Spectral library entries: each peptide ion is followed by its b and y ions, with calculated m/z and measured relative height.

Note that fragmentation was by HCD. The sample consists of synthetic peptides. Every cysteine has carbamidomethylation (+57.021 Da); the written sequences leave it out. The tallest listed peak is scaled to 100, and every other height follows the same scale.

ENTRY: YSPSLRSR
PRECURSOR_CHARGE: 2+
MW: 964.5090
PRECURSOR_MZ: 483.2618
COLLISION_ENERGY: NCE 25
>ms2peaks
• 175.119[7] y1
• 251.103[16] b2
• 262.151[3] y2
• 358.214[100] y6 2+
• 401.730[22] y7 2+
• 418.252[2] y3
• 618.368[2] y5
• 704.373[2] b6
• 715.421[17] y6
• 791.405[3] b7
• 802.453[2] y7
//

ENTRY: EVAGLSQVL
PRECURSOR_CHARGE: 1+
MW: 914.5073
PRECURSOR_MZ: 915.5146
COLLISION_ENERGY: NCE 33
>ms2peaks
• 132.102[20] y1
• 229.118[38] b2
• 231.170[23] y2
• 300.155[33] b3
• 357.177[100] b4
• 359.229[15] y3
• 470.261[67] b5
• 557.293[30] b6
• 685.352[52] b7
• 784.420[47] b8
//

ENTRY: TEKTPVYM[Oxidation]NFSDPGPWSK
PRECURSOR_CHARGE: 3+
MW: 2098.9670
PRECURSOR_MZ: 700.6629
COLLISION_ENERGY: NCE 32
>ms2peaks
• 147.113[4] y1
• 231.098[10] b2
• 234.145[7] y2
• 336.179[8] y6 2+
• 359.193[4] b3
• 410.216[6] b7 2+
• 420.224[2] y3
• 460.240[11] b4
• 483.734[4] b8 2+
• 517.277[9] y4
• 540.755[2] b9 2+
• 557.293[1] b5
• 574.298[7] y5
• 614.289[1] b10 2+
• 641.282[1] y11 2+
• 656.361[10] b6
• 671.351[100] y6
• 786.378[9] y7
• 819.425[7] b7
• 820.874[1] y14 2+
• 873.410[26] y8
• 935.446[3] y16 2+
• 966.460[3] b8
• 1020.479[7] y9
• 1080.503[4] b9
• 1134.521[10] y10
//

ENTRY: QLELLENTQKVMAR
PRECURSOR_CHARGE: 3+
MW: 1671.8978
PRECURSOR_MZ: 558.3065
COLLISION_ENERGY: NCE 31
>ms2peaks
• 175.119[17] y1
• 242.150[12] b2
• 246.156[6] y2
• 302.684[5] y5 2+
• 371.193[6] b3
• 377.197[26] y3
• 417.237[10] y7 2+
• 474.258[31] y8 2+
• 476.265[36] y4
• 538.779[59] y9 2+
• 595.322[100] y10 2+
• 604.360[30] y5
• 651.864[46] y11 2+
• 714.382[1] b12 2+
• 716.385[46] y12 2+
• 732.419[15] y6
• 772.927[6] y13 2+
• 833.466[10] y7
• 947.509[11] y8
• 1076.552[9] y9
• 1189.636[4] y10
//

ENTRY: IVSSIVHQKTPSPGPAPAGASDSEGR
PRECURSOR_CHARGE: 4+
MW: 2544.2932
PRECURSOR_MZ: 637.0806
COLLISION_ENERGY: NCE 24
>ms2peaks
• 213.160[26] b2
• 232.140[5] y2
• 300.192[2] b3
• 325.641[9] y6 2+
• 361.183[3] y3
• 389.670[3] y8 2+
• 448.215[20] y4
• 473.715[100] y10 2+
• 500.308[2] b5
• 510.288[3] b15 3+
• 533.967[25] b16 3+
• 547.322[2] b10 2+
• 557.760[2] y12 2+
• 563.242[23] y5
• 566.318[8] b17 3+
• 589.997[10] b18 3+
• 599.376[1] b6
• 609.004[9] b19 3+
• 632.683[3] b20 3+
• 634.797[3] y14 2+
• 639.364[2] b12 2+
• 650.274[44] y6
• 661.693[2] b21 3+
• 716.401[12] b14 2+
• 721.311[10] y7
• 726.839[1] y16 2+
• 736.435[3] b7
• 764.928[2] b15 2+
• 800.446[95] b16 2+
• 811.410[5] y25 3+
• 849.370[14] y9
• 884.491[12] b18 2+
• 913.002[26] b19 2+
• 946.422[25] y10
• 948.521[12] b20 2+
• 992.037[1] b21 2+
• 1017.460[2] y11
//

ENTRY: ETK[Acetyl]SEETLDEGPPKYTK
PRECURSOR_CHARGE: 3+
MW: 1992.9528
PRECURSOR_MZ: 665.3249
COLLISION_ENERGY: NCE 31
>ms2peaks
• 147.113[12] y1
• 231.098[9] b2
• 248.160[16] y2
• 367.216[14] y6 2+
• 395.727[18] y7 2+
• 401.203[8] b3
• 411.224[19] y3
• 460.248[19] y8 2+
• 488.235[2] b4
• 517.761[20] y9 2+
• 539.319[2] y4
• 574.303[12] y10 2+
• 617.278[3] b5
• 624.827[34] y11 2+
• 636.372[18] y5
• 689.348[27] y12 2+
• 733.424[51] y6
• 746.320[2] b6
• 753.870[36] y13 2+
• 790.446[61] y7
• 797.386[100] y14 2+
• 882.439[28] y15 2+
• 919.488[38] y8
• 1034.515[57] y9
• 1147.599[19] y10
• 1248.647[15] y11
• 1377.690[3] y12
//

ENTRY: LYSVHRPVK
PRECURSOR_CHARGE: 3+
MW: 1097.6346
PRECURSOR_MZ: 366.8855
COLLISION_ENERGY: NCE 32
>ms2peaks
• 147.113[24] y1
• 246.181[5] y2
• 318.701[85] y5 2+
• 343.234[19] y3
• 368.235[24] y6 2+
• 411.751[47] y7 2+
• 493.283[25] y8 2+
• 499.335[38] y4
• 636.394[100] y5
• 735.462[23] y6
• 822.494[24] y7
//

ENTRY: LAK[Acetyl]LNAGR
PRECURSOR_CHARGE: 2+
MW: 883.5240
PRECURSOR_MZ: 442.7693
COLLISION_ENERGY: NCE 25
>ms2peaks
• 185.128[27] b2
• 232.140[9] y2
• 303.178[10] y3
• 350.709[60] y6 2+
• 355.234[61] b3
• 386.227[33] y7 2+
• 417.220[61] y4
• 468.318[5] b4
• 530.305[100] y5
• 700.410[76] y6
• 771.447[35] y7
//

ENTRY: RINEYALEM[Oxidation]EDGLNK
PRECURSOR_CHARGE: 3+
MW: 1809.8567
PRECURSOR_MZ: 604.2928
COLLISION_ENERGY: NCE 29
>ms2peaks
• 147.113[7] y1
• 257.143[1] b4 2+
• 261.156[13] y2
• 338.674[8] b5 2+
• 374.193[7] b6 2+
• 384.235[2] b3
• 411.687[6] y7 2+
• 431.261[13] y4
• 476.208[2] y8 2+
• 495.256[2] b8 2+
• 513.278[42] b4
• 532.750[7] y9 2+
• 546.288[14] y5
• 675.331[22] y6
• 676.341[43] b5
• 747.378[100] b6
• 822.366[31] y7
• 860.462[43] b7
• 951.409[28] y8
• 989.505[17] b8
• 1064.493[10] y9
• 1136.541[2] b9
• 1437.631[2] b12
//